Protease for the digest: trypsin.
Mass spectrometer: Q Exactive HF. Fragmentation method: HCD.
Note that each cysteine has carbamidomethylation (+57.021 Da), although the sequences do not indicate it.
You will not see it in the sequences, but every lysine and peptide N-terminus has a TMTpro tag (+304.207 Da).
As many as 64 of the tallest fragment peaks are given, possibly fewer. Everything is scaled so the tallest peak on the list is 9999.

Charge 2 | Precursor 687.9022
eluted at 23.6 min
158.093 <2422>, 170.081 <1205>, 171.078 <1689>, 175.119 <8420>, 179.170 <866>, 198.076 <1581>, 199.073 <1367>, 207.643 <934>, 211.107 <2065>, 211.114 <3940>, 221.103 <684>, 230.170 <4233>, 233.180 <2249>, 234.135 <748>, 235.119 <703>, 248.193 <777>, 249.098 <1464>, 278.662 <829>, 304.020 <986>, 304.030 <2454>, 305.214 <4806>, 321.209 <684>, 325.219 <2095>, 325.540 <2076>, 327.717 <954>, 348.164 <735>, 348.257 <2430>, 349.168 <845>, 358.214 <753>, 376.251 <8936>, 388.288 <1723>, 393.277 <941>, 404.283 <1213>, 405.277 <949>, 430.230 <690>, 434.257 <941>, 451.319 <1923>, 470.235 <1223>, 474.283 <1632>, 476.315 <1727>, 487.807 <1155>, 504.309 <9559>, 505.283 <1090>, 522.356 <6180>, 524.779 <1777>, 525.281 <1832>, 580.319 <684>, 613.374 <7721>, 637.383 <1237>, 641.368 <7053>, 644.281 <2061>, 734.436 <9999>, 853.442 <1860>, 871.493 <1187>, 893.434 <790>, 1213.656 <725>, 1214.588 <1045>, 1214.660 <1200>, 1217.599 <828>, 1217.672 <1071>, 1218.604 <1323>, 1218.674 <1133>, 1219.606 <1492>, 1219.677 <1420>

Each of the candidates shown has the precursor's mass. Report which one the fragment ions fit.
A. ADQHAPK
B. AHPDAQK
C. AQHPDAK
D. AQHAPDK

The answer is C, AQHPDAK. For the b and y ions, the match counts are 2 for A, 2 for B, 9 for C and 6 for D.

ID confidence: 0.99
Fragment matches: 235.119: internal-HP; 305.214: whole tag; 348.257: a1; 376.251: b1; 451.319: y1; 476.315: a2; 504.309: b2; 522.356: y2; 613.374: a3; 637.383: y3; 641.368: b3; 734.436: y4; 853.442: b5; 871.493: y5